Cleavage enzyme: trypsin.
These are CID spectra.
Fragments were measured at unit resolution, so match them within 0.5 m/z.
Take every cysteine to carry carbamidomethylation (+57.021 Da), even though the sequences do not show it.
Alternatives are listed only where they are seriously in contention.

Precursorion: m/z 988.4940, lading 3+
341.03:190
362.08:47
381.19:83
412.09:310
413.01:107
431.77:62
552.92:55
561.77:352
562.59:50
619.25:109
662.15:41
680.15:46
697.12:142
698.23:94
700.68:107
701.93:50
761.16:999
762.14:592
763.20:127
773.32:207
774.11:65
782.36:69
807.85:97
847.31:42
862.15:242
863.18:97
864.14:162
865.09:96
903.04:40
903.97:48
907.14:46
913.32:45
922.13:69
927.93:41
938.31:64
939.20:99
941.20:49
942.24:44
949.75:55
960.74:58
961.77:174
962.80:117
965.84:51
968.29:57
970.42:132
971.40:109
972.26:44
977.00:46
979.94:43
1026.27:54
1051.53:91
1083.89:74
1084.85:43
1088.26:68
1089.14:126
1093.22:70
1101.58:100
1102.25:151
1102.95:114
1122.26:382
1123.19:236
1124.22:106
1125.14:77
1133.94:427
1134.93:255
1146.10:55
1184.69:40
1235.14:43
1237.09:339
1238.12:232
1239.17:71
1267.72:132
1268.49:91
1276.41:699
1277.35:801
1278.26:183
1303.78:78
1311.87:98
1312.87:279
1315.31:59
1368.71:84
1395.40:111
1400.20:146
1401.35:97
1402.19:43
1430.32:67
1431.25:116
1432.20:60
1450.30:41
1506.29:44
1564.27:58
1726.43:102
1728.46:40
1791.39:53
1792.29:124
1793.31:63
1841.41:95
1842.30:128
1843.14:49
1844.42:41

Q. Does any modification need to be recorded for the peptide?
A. No, nothing to report.

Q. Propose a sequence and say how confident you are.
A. NLLAPSTPFFFNTLYDPYTPGADFVR - near certain

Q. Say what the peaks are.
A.
b_3	341.03
y_7^2+	381.19
b_4	412.09
b_4 isotope	413.01
y_10^2+	561.77
y_11^2+	619.25
b_7-NH3	680.15
b_7	697.12
y_12^2+	700.68
y_7	761.16
y_7 isotope	762.14
b_14-H2O^2+	773.32
b_14^2+	782.36
y_14^2+	807.85
y_8	862.15
y_8 isotope	863.18
y_16^2+	938.31
b_9	941.20
b_17-H2O^2+	960.74
b_17^2+	970.42
b_18^2+	1051.53
b_10	1088.26
b_19^2+	1102.25
y_10	1122.26
y_10 isotope	1123.19
y_19^2+	1133.94
y_11	1237.09
y_11 isotope	1238.12
y_22^2+	1276.41
y_23^2+	1311.87
y_24^2+	1368.71
b_25^2+	1395.40
y_12	1400.20
y_12 isotope	1401.35
b_13	1450.30
b_15	1726.43
y_15	1728.46

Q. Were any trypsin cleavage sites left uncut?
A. None present.

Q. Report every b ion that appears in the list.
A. b3, b4, b7, b9, b10, b13, b14, b15, b17, b18, b19 and b25.

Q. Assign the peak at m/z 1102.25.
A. The ion b_19^2+ accounts for m/z 1102.25: the first 19 residues (NLLAPSTPFFFNTLYDPYT), charge 2+.